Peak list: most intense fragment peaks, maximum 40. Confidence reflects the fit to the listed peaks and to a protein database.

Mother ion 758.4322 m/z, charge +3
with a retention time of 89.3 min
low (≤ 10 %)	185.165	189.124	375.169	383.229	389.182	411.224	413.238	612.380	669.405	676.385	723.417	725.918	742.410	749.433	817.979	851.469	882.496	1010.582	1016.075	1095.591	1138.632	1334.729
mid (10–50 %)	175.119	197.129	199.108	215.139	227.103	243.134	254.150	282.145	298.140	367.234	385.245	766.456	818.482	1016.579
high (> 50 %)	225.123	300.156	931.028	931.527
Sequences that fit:
  ELGLPEAIVGRQPFPGPGLGIR (prob. 50%)
  ELGIPEAIVGRQPFPGPGLGIR (prob. 50%)
The I/L forms fit the peaks equally well.
Neutral mass: 2272.275 Da
Fragment ions for the first candidate: y18^2 M+1 931.527; y18^2 931.028; b2-18 225.123; b3 300.156; a2 215.139; y8 766.456; a4 385.245; int PEA 298.140; b2 243.134; int PE 227.103; b3-18 282.145; y16^2 M+1 818.482; y1 175.119; int PE-28 199.108; y20^2 M+1 1016.579; int LPEA 411.224; y10 1010.582; y16^2 817.979; y20^2 1016.075; b4 413.238; y13-17 1334.729; y14^2 725.918; y11 1138.632; y13^2 676.385; y6 612.380; y17^2 882.496; y8-17 749.433; y7 669.405

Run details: Sample: Microbacterium sp. The sample: strain: HG3. The digest was prepared with trypsin. Data were collected on Q Exactive HF.